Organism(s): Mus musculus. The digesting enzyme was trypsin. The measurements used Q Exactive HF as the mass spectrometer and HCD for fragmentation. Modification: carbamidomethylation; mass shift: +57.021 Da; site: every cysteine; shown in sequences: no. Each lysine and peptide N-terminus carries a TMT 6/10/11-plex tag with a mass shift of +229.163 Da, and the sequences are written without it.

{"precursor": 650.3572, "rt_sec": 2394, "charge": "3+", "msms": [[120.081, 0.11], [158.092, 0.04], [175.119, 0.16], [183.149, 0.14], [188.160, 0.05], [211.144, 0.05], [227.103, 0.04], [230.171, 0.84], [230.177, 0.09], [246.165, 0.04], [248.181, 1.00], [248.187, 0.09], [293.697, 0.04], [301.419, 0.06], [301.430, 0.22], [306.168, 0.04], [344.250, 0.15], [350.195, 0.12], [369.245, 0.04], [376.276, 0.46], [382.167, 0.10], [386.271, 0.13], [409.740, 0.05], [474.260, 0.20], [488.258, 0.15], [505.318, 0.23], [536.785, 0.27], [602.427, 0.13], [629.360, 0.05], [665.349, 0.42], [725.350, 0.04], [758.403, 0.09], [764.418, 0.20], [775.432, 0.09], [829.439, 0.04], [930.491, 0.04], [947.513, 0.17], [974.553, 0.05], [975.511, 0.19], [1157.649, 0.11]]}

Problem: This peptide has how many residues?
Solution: The peptide has 12 residues.

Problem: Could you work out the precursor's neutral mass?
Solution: It is 1948.050 Da, since (m/z − 1.00728) × 3 gives that value.

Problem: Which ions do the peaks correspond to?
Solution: 376.276 y1, 505.318 y2, 665.349 y3, 764.418 y4, 974.553 y6, 386.271 b1, 775.432 b4, 975.511 b6, 488.258 b6 2+, 536.785 b7 2+, 629.360 b3-NH3, 758.403 b4-NH3, 829.439 b5-NH3, 947.513 a6, 230.171 intact tag

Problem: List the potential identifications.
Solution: RPYEAEPLVCEK (0.99)

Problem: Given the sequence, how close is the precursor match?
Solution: Expected m/z 650.3571; deviation +0.2 ppm.